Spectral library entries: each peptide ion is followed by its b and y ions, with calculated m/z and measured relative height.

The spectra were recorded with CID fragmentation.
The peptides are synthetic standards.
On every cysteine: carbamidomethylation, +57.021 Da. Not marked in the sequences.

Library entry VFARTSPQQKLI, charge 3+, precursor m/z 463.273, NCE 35
245.186=20 "y2"
247.144=130 "b2"
318.181=20 "b3"
331.685=40 "b6^2"
363.729=240 "y6^2"
373.281=20 "y3"
380.211=30 "b7^2"
407.245=100 "y7^2"
444.240=170 "b8^2"
457.769=20 "y8^2"
474.282=10 "b4"
501.340=70 "y4"
508.270=30 "b9^2"
535.819=90 "y9^2"
571.338=980 "y10^2"
572.317=1000 "b10^2"
629.398=550 "y5"
644.872=590 "y11^2"
662.362=130 "b6"
726.451=50 "y6"

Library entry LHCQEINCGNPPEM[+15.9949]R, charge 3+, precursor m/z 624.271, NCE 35
251.150=20 "b2"
274.628=30 "y4^2"
322.154=20 "y2"
323.155=620 "y5^2"
380.176=40 "y6^2"
391.187=30 "b6^2"
408.687=20 "y7^2"
448.208=20 "b7^2"
451.197=10 "y3"
488.702=80 "y8^2"
528.224=130 "b8^2"
539.240=40 "b4"
545.724=100 "y9^2"
548.250=210 "y4"
556.734=70 "b9^2"
602.266=90 "y10^2"
613.756=760 "b10^2"
645.302=1000 "y5"
662.282=70 "b11^2"
666.787=10 "y11^2"
668.282=60 "b5"
759.345=90 "y6"
775.330=30 "b13^2"
781.366=150 "b6"
810.832=20 "y13^2"
816.367=100 "y7"
848.847=40 "b14^2"
879.361=10 "y14^2"
895.409=70 "b7"
976.398=30 "y8"
1055.440=20 "b8"
1090.440=10 "y9"
1112.461=30 "b9"
1226.504=160 "b10"

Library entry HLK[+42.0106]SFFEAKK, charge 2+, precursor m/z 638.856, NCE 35
251.150=370 "b2"
275.208=60 "y2"
311.682=10 "y5^2"
328.182=40 "b5^2"
346.245=170 "y3"
385.216=20 "y6^2"
401.716=30 "b6^2"
421.256=100 "b3"
466.237=40 "b7^2"
475.287=70 "y4"
508.288=110 "b4"
513.785=40 "y8^2"
565.803=70 "b9^2"
570.327=450 "y9^2"
622.356=180 "y5"
655.356=110 "b5"
769.424=90 "y6"
802.425=220 "b6"
856.456=460 "y7"
931.467=640 "b7"
1002.504=830 "b8"
1026.562=1000 "y8"
1130.599=480 "b9"
1139.646=250 "y9"

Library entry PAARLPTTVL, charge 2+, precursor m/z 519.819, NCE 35
169.097=20 "b2"
231.170=70 "y2"
332.218=10 "y3"
354.214=190 "b7^2"
396.235=390 "b4"
404.737=430 "b8^2"
433.266=10 "y4"
454.272=1000 "b9^2"
509.319=120 "b5"
530.318=60 "y5"
606.372=20 "b6"
643.403=20 "y6"
707.420=110 "b7"
808.468=290 "b8"
870.541=80 "y8"
907.536=120 "b9"
941.578=20 "y9"

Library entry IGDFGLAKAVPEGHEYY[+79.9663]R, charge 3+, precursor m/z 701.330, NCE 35
286.140=70 "b3"
355.631=10 "y4^2"
418.149=40 "y2"
424.160=110 "y5^2"
433.208=20 "b4"
437.245=10 "b9^2"
452.671=230 "y6^2"
490.230=70 "b5"
517.192=40 "y7^2"
535.306=30 "b11^2"
565.719=1000 "y8^2"
581.212=210 "y3"
599.827=20 "b12^2"
603.314=70 "b6"
615.253=160 "y9^2"
628.338=40 "b13^2"
650.772=120 "y10^2"
674.351=140 "b7"
710.255=30 "y4"
714.819=140 "y11^2"
750.338=340 "y12^2"
761.388=110 "b15^2"
802.446=60 "b8"
806.880=130 "y13^2"
835.390=430 "y14^2"
842.920=20 "b16^2"
847.313=70 "y5"
873.483=90 "b9"
904.335=120 "y6"
908.925=130 "y15^2"
964.435=30 "b17^2"
966.438=120 "y16^2"
972.551=310 "b10"
994.949=110 "y17^2"
1033.377=40 "y7"
1130.430=310 "y8"
1198.647=80 "b12"
1229.499=20 "y9"
1255.668=20 "b13"
1300.536=20 "y10"

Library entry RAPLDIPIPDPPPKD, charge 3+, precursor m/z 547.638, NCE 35
262.140=20 "y2"
277.158=100 "b5^2"
333.700=130 "b6^2"
359.193=30 "y3"
382.227=690 "b7^2"
383.193=1000 "y7^2"
438.282=10 "b4"
438.769=750 "b8^2"
439.735=80 "y8^2"
456.245=60 "y4"
487.295=30 "b9^2"
488.261=680 "y9^2"
553.309=500 "b5"
593.335=30 "b11^2"
641.861=60 "b12^2"
666.393=770 "b6"
668.325=70 "y6"
690.388=50 "b13^2"
707.385=10 "y13^2"
754.435=80 "b14^2"
765.378=730 "y7"
876.530=520 "b8"
878.462=120 "y8"
975.515=160 "y9"
1088.610=30 "b10"

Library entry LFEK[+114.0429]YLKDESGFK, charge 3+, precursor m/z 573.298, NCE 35
261.160=130 "b2"
390.202=10 "b3"
405.703=90 "y7^2"
438.235=60 "y4"
462.245=50 "y8^2"
518.795=50 "b7^2"
543.777=40 "y9^2"
567.277=70 "y5"
632.340=30 "b4"
640.830=30 "b9^2"
664.846=130 "y10^2"
682.304=150 "y6"
684.346=10 "b10^2"
712.856=20 "b11^2"
729.367=1000 "y11^2"
786.391=20 "b12^2"
795.404=40 "b5"
802.901=440 "y12^2"
810.399=20 "y7"
908.488=90 "b6"

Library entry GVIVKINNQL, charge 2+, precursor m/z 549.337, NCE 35
260.160=60 "y2"
270.181=290 "b3"
369.250=230 "b4"
374.203=210 "y3"
419.761=30 "b8^2"
471.293=790 "y8^2"
483.790=1000 "b9^2"
488.246=190 "y4"
497.345=100 "b5"
520.827=50 "y9^2"
601.330=140 "y5"
610.429=190 "b6"
724.472=320 "b7"
729.425=380 "y6"
828.494=350 "y7"
838.515=190 "b8"
941.578=110 "y8"
966.573=110 "b9"

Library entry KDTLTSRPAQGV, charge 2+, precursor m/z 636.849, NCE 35
244.129=155 "b2"
303.166=124 "y3"
314.182=10 "y6^2"
345.177=62 "b3"
357.698=21 "y7^2"
374.203=52 "y4"
401.725=21 "b7^2"
408.222=52 "y8^2"
450.251=21 "b8^2"
458.261=103 "b4"
464.764=31 "y9^2"
471.256=340 "y5"
485.769=41 "b9^2"
515.288=52 "y10^2"
549.799=330 "b10^2"
559.309=124 "b5"
572.801=392 "y11^2"
578.309=495 "b11^2"
627.357=1000 "y6"
714.389=340 "y7"
802.442=299 "b7"
815.437=567 "y8"
899.495=21 "b8"
928.521=186 "y9"
970.532=82 "b9"
1029.569=412 "y10"
1098.590=21 "b10"
1144.596=402 "y11"
1155.612=10 "b11"

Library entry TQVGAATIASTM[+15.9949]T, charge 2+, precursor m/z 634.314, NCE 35
230.114=99 "b2"
267.101=123 "y2"
329.182=136 "b3"
368.149=148 "y3"
386.203=49 "b4"
455.181=556 "y4"
457.241=235 "b5"
526.218=1000 "y5"
528.278=457 "b6"
740.349=432 "y7"
742.409=951 "b8"
811.387=222 "y8"
813.446=642 "b9"
882.424=111 "y9"
900.479=161 "b10"
939.445=210 "y10"
1001.526=111 "b11"
1038.514=37 "y11"
1148.562=49 "b12"

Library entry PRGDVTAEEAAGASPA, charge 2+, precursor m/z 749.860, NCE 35
274.140=160 "y3"
402.198=30 "y5"
426.210=20 "b4"
473.235=70 "y6"
513.746=50 "b10^2"
525.278=30 "b5"
549.265=40 "b11^2"
577.775=170 "b12^2"
613.294=310 "b13^2"
626.326=10 "b6"
656.810=840 "b14^2"
697.363=70 "b7"
705.336=90 "b15^2"
802.358=20 "y9"
826.405=20 "b8"
955.448=20 "b9"
1026.485=200 "b10"
1097.522=220 "b11"
1154.544=70 "b12"
1225.581=580 "b13"
1312.613=1000 "b14"

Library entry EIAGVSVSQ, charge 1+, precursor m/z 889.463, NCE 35
333.177=24 "y3"
371.193=48 "b4"
420.209=428 "y4"
470.261=405 "b5"
519.277=48 "y5"
557.293=357 "b6"
576.299=452 "y6"
647.336=857 "y7"
656.361=1000 "b7"
743.393=548 "b8"
760.420=24 "y8"

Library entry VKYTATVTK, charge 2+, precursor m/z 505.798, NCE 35
228.171=160 "b2"
248.160=20 "y2"
347.229=10 "y3"
391.234=70 "b3"
392.216=20 "y7^2"
448.277=30 "y4"
456.263=300 "y8^2"
492.282=30 "b4"
519.314=40 "y5"
563.319=10 "b5"
620.361=180 "y6"
763.435=20 "b7"
783.425=1000 "y7"
864.483=20 "b8"